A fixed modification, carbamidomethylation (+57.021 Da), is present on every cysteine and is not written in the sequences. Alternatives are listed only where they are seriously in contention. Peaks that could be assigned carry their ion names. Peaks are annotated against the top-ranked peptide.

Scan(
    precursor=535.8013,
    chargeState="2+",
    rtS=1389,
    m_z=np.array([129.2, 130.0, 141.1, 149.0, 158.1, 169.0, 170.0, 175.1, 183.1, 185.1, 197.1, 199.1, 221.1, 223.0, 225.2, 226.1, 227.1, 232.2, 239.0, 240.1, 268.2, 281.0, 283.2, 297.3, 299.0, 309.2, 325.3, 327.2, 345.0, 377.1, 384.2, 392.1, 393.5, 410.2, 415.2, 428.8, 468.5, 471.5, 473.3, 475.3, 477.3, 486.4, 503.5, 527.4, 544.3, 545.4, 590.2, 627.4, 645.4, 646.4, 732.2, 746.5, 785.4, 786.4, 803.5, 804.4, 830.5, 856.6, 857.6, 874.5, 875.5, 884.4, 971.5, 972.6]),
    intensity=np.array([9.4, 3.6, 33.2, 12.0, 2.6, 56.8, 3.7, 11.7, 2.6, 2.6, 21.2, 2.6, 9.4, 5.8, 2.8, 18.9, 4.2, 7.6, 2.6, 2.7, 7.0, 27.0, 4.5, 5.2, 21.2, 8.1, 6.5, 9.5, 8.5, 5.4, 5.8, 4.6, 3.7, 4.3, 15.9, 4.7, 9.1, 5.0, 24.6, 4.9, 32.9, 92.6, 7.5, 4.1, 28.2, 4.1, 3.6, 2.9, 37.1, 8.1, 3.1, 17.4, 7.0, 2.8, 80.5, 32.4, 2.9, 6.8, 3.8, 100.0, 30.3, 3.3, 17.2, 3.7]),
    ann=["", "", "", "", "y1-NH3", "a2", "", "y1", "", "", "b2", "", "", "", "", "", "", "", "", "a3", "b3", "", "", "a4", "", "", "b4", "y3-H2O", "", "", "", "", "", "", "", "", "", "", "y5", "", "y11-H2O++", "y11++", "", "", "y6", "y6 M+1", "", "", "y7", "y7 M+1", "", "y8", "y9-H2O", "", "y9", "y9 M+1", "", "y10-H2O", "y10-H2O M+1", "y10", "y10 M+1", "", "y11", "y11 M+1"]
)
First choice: VPAGTTAGAAVR [99%]
Mods: none
Formula: C45H79N15O15
Matched intensity: 70%
From protein: Threonine--tRNA ligase (thrS, A0QWG2)
Residues: 15-26
Neutral mass: 1069.588 Da
Stretches of unproven order: G8-V11

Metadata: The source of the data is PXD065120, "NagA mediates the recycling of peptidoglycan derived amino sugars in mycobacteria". Organism: Mycolicibacterium smegmatis. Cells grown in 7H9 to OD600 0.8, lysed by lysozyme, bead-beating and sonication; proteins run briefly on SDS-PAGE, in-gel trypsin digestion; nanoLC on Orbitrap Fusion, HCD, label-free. Recorded for this sample: material: whole cells; medium: Middlebrook 7H9; time: mid-exponential phase (OD600 0.8); genotype: nagA deletion mutant. Digestion protease: trypsin. Acquisition was done on Orbitrap Fusion. The fragment scans are low resolution (about ±0.5 m/z).